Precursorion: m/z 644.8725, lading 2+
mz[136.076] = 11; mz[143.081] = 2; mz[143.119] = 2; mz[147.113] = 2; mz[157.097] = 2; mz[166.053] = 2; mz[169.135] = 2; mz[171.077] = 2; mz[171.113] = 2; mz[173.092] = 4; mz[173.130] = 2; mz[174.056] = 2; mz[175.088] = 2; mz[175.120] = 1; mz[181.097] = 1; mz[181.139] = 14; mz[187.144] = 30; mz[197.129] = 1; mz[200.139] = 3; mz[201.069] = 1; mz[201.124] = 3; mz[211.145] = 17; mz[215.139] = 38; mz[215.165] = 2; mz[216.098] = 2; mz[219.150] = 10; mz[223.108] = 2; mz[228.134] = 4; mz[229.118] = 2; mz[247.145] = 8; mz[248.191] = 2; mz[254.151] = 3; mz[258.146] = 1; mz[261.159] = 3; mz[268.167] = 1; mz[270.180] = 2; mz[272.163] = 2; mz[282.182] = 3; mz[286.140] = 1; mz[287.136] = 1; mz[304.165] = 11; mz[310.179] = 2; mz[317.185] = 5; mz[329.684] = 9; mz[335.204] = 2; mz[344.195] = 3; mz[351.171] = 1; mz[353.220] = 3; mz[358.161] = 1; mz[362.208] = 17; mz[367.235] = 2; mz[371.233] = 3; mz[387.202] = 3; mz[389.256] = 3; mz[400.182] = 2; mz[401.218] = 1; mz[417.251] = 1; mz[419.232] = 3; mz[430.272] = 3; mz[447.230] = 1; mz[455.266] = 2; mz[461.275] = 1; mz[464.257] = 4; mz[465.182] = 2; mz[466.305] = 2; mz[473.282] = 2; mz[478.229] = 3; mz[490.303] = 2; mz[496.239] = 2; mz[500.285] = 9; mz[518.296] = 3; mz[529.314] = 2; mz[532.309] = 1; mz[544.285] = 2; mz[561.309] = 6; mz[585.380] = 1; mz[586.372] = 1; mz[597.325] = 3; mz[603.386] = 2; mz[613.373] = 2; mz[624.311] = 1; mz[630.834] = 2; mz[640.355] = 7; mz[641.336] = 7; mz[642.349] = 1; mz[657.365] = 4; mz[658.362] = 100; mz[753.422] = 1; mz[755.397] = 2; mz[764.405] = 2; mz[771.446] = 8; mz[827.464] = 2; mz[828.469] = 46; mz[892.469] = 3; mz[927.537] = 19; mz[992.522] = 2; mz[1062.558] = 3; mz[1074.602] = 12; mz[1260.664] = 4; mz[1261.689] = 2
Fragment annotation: 181.14 (y1); 464.26 (y4); 561.31 (y5); 658.36 (y6); 329.68 (y6²⁺); 771.45 (y7); 828.47 (y8); 927.54 (y9); 1074.60 (y10); 215.14 (b2); 362.21 (b3); 461.28 (b4); 518.30 (b5); 447.23 (y4-NH3); 544.29 (y5-NH3); 640.36 (y6-H2O); 641.34 (y6-NH3); 455.27 (y9-H2O²⁺); 197.13 (b2-H2O); 344.20 (b3-H2O); 500.29 (b5-H2O); 613.37 (b6-H2O); 187.14 (a2); 490.30 (a5); 143.12 (internal GL-CO); 157.10 (internal VG); 171.11 (internal GL); 211.15 (internal LP); 219.15 (internal FV-CO); 247.15 (internal FV); 261.16 (internal LF); 268.17 (internal GLP); 270.18 (internal VGL); 304.17 (internal FVG); 367.24 (internal VGLP); 417.25 (internal LFVG); 478.23 (internal PPPAD)
First choice: TLFVGLPPPADR(+6)
Confidence: 99%
Not ruled out: none in contention
Formula: C54[13C]6H95N15O16
Mass error: +1.7 ppm
Matched intensity: 74%
Cleavages seen: 8 of 11
Protein: Nuclear valosin-containing protein-like (NVL, O15381)
Protein's organism: Homo sapiens

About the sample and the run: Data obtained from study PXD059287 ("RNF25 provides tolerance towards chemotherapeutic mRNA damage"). Organism of origin: Homo sapiens. Sample details: strain: HAP1; material: cells; dose: 5 µM; time: 4 hours; extract: diGly (ubiquitin remnant) peptide enrichment. Enzymatic digestion was performed using trypsin. For these measurements the instrument was Q Exactive Plus and fragmentation was done by HCD.